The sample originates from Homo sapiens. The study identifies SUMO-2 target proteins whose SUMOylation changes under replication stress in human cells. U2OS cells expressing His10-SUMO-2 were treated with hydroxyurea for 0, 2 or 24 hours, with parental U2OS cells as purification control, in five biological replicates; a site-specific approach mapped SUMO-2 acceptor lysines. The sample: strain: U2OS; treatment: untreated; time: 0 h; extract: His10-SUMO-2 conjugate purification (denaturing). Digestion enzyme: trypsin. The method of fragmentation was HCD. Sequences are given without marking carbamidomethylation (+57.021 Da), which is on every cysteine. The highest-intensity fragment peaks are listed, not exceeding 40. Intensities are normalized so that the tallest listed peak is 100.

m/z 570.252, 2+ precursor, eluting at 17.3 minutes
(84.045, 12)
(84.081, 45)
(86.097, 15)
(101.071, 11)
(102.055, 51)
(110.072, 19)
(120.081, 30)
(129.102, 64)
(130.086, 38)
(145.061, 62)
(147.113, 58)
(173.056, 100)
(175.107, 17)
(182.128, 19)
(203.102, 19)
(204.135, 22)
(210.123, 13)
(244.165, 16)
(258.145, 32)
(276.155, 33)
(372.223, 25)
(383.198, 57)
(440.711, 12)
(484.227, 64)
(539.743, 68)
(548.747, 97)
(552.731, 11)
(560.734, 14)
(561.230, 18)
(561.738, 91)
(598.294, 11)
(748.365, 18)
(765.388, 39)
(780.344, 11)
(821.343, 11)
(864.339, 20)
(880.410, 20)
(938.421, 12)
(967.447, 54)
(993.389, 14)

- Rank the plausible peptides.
  [Carbamyl]-ESDGFREEK (99%)

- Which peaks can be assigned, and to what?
  - 84.045: immonium E-H2O
- 84.081: immonium K-NH3
- 102.055: immonium E
- 120.081: immonium F
- 129.102: y1-H2O
- 130.086: y1-NH3
- 145.061: a1
- 147.113: y1
- 173.056: b1
- 258.145: y2-H2O
- 276.155: y2
- 383.198: y6++
- 440.711: y7++
- 484.227: y8++
- 561.738: prec-NH3++
- 748.365: y6-NH3
- 765.388: y6
- 864.339: b7
- 880.410: y7
- 967.447: y8
- 993.389: b8